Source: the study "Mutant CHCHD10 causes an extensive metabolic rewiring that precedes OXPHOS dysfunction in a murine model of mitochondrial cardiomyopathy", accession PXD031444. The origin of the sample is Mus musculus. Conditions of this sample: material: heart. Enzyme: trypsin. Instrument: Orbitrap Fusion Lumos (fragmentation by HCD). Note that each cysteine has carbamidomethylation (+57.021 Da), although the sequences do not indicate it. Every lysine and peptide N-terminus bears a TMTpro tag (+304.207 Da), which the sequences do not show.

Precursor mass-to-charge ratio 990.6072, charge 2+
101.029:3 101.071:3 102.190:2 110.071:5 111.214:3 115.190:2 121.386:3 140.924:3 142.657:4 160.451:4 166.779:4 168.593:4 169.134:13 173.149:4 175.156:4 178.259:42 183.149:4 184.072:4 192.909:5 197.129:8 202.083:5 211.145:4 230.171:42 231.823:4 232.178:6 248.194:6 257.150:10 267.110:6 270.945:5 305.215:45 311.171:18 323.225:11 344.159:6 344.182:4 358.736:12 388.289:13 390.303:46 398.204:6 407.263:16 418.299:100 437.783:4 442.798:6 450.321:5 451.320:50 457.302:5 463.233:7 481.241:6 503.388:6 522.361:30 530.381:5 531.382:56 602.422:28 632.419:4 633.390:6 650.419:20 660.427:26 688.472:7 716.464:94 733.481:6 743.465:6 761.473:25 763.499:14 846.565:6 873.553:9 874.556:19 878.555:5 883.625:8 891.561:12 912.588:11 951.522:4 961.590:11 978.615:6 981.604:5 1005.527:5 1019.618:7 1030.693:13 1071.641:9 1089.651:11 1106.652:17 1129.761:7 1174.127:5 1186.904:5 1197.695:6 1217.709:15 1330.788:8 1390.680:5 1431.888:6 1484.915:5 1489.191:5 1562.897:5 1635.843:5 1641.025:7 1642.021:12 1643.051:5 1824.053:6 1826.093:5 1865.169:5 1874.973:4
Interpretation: IIETLSQQLQAK
Conf.: secure
Alternative assignments: none close
Mods: only the fixed ones
Molecular formula: C76[13C]14H156N18[15N]4O26
Monoisotopic mass: 1979.1912 Da
Mass error: +4.4 ppm
Intensity explained: 48%
Bonds covered: 11 of 11
Organism: Mus musculus
Measured neutral mass: 1979.200 Da
Residues the ladder does not order: none
Identified fragments:
* 101.071 = imm. Q
* 305.215 = whole tag
* 344.159 = int. SQQ
* 344.182 = int. IET
* 390.303 = a1
* 418.299 = b1
* 451.320 = y1
* 503.388 = a2
* 522.361 = y2
* 531.382 = b2
* 633.390 = y3-NH3
* 650.419 = y3
* 660.427 = b3
* 733.481 = a4
* 743.465 = b4-H2O
* 761.473 = b4
* 763.499 = y4
* 846.565 = a5
* 874.556 = b5
* 891.561 = y5
* 961.590 = b6
* 981.604 = precursor-H2O^2
* 1019.618 = y6
* 1071.641 = b7-H2O
* 1089.651 = b7
* 1106.652 = y7
* 1217.709 = b8
* 1330.788 = b9
* 1562.897 = y11